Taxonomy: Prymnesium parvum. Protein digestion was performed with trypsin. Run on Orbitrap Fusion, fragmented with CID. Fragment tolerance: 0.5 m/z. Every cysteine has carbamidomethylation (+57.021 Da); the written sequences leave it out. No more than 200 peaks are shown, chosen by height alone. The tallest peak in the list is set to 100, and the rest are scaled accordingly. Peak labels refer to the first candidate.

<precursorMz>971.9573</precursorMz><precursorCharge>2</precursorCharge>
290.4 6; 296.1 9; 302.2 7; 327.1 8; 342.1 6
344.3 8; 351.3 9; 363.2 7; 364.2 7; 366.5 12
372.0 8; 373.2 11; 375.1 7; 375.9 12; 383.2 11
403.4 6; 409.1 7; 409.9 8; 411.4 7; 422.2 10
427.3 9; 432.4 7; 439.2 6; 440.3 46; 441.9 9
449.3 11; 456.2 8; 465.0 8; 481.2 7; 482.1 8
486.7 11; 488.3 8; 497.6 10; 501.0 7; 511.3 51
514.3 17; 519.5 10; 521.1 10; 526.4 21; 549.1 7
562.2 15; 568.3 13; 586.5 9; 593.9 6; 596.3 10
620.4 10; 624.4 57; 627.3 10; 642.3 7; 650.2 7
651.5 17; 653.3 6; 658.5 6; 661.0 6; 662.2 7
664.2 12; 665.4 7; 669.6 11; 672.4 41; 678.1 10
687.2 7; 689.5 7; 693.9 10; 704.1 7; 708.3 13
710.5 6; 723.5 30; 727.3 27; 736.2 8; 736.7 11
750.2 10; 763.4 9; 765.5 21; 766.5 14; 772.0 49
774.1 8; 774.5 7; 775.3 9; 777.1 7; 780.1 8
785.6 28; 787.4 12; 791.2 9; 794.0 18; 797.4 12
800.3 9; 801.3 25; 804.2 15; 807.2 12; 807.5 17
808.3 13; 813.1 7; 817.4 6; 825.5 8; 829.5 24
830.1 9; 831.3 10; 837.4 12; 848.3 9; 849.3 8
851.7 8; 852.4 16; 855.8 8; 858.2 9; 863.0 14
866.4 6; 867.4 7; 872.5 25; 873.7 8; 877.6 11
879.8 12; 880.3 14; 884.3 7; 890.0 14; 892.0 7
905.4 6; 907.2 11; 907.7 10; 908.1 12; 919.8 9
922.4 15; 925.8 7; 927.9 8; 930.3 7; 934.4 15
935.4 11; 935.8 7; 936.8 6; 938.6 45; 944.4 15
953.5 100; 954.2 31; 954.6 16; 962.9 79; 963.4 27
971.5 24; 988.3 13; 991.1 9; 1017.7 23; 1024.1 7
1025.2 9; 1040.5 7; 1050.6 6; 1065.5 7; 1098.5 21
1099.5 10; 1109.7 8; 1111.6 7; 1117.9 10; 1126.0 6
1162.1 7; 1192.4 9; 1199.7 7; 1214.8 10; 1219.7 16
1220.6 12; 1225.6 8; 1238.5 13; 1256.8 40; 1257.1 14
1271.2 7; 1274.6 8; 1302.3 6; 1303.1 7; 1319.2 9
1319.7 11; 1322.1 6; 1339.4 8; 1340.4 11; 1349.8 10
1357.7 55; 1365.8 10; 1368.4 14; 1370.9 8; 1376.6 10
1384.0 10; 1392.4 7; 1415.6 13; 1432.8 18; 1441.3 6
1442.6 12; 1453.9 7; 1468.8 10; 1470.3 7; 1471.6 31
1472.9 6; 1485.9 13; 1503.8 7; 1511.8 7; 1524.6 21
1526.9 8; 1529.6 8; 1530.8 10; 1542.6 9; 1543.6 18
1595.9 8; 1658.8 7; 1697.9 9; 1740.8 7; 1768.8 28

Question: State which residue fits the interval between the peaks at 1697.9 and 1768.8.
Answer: The interval measures 70.9 and matches alanine (A), residue mass 71.0.

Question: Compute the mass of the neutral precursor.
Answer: (m/z − 1.00728) × 2 = 1941.900 Da.

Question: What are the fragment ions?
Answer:
962.9  precursor-H2O++
624.4  y6+
1357.7  y13+
511.3  y5+
772.0  y15++
440.3  y4+
938.6  y9+
1256.8  y12+
1471.6  y14+
723.5  y7+
1768.8  b17+
727.3  b7-NH3+
829.5  y16++
1098.5  y10+
568.3  b5-H2O+
1319.7  b12+
373.2  a3+
383.2  b3-H2O+ or y3+
422.2  y4-H2O+
1099.5  y10+ isotope
586.5  b5+
1697.9  b16+
851.7  y8+
1503.8  b14+
1199.7  y11+
817.4  a8+

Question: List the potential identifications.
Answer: VWDANTGTCSQVLAGHAR (prob. 0.99)

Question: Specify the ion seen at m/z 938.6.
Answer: For m/z 938.6, the assignment is y9+: the last 9 residues (SQVLAGHAR), charge 1+.